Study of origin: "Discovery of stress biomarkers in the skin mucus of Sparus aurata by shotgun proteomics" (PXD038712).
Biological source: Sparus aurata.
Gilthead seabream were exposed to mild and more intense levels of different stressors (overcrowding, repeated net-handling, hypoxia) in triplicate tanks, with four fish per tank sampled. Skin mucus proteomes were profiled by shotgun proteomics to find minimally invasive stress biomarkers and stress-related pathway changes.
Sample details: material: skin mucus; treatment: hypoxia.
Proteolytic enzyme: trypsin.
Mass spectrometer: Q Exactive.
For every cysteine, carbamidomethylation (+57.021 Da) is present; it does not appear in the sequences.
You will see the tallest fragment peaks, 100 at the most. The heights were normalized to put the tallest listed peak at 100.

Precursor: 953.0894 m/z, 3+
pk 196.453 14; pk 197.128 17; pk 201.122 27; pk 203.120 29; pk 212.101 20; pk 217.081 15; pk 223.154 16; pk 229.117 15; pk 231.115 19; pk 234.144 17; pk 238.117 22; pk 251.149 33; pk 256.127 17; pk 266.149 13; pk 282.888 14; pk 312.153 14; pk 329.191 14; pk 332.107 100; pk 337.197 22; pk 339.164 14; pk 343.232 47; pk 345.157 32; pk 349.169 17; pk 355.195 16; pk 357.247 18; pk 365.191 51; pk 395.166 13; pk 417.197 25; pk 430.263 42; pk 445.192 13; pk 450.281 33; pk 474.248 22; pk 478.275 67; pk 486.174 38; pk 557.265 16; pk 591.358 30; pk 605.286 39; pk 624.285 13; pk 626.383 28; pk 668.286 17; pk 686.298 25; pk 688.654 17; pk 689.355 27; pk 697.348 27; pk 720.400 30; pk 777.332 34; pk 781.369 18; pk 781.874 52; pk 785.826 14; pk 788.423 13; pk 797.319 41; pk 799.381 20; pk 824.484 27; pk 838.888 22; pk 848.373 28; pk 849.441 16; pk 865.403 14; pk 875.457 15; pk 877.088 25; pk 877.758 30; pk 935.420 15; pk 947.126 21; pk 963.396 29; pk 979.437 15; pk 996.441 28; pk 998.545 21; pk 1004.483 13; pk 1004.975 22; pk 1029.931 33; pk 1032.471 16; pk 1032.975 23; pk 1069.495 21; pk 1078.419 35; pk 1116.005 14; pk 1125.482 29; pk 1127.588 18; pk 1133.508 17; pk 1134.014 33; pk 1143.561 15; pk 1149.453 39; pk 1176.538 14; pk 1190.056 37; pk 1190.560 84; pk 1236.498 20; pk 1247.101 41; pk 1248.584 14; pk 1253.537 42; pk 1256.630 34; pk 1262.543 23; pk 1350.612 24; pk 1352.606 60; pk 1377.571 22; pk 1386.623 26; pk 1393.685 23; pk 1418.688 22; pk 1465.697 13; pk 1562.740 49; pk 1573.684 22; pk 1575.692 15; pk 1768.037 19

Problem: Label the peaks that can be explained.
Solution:
234.144,y2+ +SK
349.169,y3+ +D
605.286,y6+ +GAQ
777.332,y8+ +GD
848.373,y9+ +A
963.396,y10+ +D
1078.419,y11+ +D
1149.453,y12+ +A
1262.543,y13+ +L
1377.571,y14+ +D
1573.684,y16+ +PV
1029.931,y20++
217.081,b2+ +TD
332.107,b3+ +D
445.192,b4+ +I
799.381,b8+
781.369,b8-H2O+
417.197,a4+

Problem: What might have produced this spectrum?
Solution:
#1 TDDIPASVPNCNPVDLADDAGDGAQDSK, 0.99

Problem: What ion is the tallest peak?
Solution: m/z 332.107 is labelled b3+, which refers to the first 3 residues (TDD), charge 1+.

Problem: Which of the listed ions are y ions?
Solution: y2, y3, y6, y8, y9, y10, y11, y12, y13, y14, y16 and y20.

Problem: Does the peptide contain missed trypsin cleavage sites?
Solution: Zero.

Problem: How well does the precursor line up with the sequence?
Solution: +3.8 ppm, based on a calculated m/z of 953.0858.